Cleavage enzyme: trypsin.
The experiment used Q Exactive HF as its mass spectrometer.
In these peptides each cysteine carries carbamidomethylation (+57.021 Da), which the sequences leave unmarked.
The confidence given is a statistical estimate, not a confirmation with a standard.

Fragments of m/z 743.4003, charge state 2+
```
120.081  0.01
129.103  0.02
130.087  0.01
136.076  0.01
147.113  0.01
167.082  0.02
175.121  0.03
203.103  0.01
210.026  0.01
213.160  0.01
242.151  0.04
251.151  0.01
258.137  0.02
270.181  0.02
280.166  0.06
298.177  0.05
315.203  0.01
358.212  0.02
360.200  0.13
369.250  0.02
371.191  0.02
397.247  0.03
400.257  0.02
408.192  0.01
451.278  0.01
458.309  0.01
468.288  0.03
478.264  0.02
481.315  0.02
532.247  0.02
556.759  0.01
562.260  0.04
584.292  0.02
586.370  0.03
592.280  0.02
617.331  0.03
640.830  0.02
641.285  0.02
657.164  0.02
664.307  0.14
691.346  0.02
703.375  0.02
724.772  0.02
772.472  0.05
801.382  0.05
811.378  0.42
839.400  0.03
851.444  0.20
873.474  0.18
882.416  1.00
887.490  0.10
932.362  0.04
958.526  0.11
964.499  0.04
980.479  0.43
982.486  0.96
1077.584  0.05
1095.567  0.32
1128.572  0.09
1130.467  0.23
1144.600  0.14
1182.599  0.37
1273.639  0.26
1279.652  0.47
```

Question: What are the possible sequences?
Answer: IVEGEADSVGALGLR - 0.99

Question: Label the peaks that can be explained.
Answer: y1 (175.121) | b2 (213.160) | internal-GAL (242.151) | y4 (458.309) | y6 (586.370) | y8 (772.472) | b9-H2O (882.416) | y9 (887.490) | y10 (958.526) | y12 (1144.600) | y13 (1273.639)

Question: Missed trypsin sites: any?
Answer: None.

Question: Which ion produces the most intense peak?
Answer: The identity of the m/z 882.416 peak is b9-H2O: the first 9 residues (IVEGEADSV), charge 1+ after loss of water.

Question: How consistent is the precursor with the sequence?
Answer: Expected m/z 743.3990; deviation +1.7 ppm.

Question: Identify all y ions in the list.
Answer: y1, y4, y6, y8, y9, y10, y12 and y13.